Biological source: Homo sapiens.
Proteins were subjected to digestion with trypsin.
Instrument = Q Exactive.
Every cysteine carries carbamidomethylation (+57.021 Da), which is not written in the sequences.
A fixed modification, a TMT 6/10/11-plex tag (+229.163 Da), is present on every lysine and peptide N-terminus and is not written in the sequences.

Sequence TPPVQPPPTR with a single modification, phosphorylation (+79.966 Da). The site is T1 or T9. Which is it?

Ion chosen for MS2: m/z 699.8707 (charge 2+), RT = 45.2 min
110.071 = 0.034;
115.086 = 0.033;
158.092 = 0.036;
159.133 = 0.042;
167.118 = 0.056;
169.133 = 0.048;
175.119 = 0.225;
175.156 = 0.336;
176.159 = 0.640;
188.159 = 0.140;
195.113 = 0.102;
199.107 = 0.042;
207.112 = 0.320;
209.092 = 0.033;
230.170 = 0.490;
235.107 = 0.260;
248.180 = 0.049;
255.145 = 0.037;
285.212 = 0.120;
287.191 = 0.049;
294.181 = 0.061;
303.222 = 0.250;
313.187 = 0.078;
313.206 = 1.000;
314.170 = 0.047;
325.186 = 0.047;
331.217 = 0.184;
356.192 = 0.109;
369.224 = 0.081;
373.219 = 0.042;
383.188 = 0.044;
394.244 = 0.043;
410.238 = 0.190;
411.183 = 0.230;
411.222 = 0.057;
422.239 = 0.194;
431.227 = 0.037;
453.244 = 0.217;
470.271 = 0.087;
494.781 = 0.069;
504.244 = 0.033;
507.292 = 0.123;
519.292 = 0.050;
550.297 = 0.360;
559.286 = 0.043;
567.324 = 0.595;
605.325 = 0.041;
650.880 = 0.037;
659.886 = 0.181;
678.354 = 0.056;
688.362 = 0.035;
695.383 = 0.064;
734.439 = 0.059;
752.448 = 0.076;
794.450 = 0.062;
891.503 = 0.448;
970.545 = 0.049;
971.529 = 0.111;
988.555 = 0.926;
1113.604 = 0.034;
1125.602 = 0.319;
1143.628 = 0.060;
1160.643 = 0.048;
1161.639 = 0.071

With the modification on T1 there is a fit to y5 at 567.324, y8 at 891.503 and y9 at 988.555; with it on T9 there is not. The residue carrying it is T1: T[+79.9663]PPVQPPPTR.

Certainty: 99%
Labelled peaks:
y1-NH3 158.092
y1 175.119
whole tag 230.170
PPV internal 294.181
PVQ internal 325.186
y3-NH3 356.192
y3 373.219
a1 383.188
b1 411.183
PPVQ internal 422.239
y4-NH3 453.244
y4 470.271
y9(2+) 494.781
PPVQP internal 519.292
y5-NH3 550.297
y5 567.324
prec-H3PO4(2+) 650.880
y6-NH3 678.354
y6 695.383
b5-H3PO4 734.439
y7 794.450
y8 891.503
y9-H2O 970.545
y9-NH3 971.529
y9 988.555